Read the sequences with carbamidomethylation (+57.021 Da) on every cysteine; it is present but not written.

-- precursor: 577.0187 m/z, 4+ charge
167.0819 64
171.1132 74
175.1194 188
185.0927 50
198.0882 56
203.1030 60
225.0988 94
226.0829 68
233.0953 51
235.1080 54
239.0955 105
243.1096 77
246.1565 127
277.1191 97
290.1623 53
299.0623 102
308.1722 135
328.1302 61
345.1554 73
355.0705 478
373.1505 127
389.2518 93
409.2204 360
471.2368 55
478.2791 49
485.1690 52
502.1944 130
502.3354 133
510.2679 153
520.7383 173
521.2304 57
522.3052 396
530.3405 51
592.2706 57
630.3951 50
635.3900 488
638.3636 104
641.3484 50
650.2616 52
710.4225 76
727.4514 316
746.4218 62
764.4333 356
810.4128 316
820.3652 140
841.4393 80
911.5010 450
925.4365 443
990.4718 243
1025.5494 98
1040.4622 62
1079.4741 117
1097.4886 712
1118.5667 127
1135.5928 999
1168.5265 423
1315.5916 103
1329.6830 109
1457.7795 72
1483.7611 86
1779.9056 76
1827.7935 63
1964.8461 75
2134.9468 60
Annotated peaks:
| m/z | ion |
|---|---|
| 175.1194 | y1 |
| 246.1565 | y2 |
| 409.2204 | y3 |
| 510.2679 | y4 |
| 638.3636 | y5 |
| 810.4128 | y7 |
| 925.4365 | y8 |
| 1040.4622 | y9 |
| 520.7383 | y9^2 |
| 1097.4886 | y10 |
| 1168.5265 | y11 |
| 1315.5916 | y12 |
| 1827.7935 | y16 |
| 1964.8461 | y17 |
| 2134.9468 | y19 |
| 171.1132 | b2 |
| 478.2791 | b5 |
| 641.3484 | b6 |
| 990.4718 | b9 |
| 1079.4741 | y10-18 |
| 308.1722 | internal GLH |
| 471.2368 | internal GLHY |
Call: AVGLHYFSDFAGN[Deamidated]DGDKTYAR - 99%
Formula: C103H145N27O34
Precursor mass error: +0.4 ppm
Intensity explained: 39%
Cleavages seen: 15 of 20
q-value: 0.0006
Taxon: Enterobacter cloacae
Observed mass: 2304.046 Da

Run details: The analysed material came from Enterobacter cloacae. Experimental condition: strain: ATCC 23355; material: cell lysate; extract: streptavidin enrichment of click-labelled proteins. For digestion, trypsin was used. Note that the instrument was Q Exactive Plus. The software merged each recognised isotope cluster into one peak at charge 1.